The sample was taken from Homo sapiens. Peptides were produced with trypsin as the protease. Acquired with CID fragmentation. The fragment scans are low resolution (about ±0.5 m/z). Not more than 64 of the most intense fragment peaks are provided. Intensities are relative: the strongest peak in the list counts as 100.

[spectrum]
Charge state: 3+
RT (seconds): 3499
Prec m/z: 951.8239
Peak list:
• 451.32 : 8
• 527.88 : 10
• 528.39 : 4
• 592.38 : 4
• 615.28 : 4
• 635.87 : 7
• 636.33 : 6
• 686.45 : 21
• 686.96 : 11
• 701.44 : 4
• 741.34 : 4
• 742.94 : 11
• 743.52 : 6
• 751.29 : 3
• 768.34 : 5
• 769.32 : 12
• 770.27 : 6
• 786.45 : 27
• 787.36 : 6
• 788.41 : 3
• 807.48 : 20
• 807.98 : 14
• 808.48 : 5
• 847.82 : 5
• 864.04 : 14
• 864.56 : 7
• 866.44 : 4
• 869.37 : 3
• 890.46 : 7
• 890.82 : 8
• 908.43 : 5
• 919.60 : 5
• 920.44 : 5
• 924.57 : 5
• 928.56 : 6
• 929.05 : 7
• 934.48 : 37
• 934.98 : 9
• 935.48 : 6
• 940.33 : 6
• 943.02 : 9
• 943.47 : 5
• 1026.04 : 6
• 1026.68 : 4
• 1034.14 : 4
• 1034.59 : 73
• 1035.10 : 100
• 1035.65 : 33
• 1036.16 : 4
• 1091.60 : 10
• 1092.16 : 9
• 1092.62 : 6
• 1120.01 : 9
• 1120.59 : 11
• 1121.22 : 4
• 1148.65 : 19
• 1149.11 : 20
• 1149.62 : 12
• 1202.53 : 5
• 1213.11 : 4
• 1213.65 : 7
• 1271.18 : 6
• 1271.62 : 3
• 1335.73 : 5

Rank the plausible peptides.
AIEDEGGNPDEIEITSEGNK[TMTpro]K[TMTpro] (prob. 0.99)

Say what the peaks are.
y1 (451.32) | y4++ (527.88) | b6 (615.28) | y7++ (686.45) | y8++ (742.94) | b8-H2O (768.34) | b8-NH3 (769.32) | b8-NH3 13C (770.27) | b8 (786.45) | b8 13C (787.36) | y9++ (807.48) | y10++ (864.04) | y13++ (1034.59) | y14++ (1091.60) | y15++ (1120.59) | y16++ (1149.11) | y17++ (1213.11)

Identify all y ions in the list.
y1, y4, y7, y8, y9, y10, y13, y14, y15, y16 and y17.

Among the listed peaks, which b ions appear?
b6 and b8.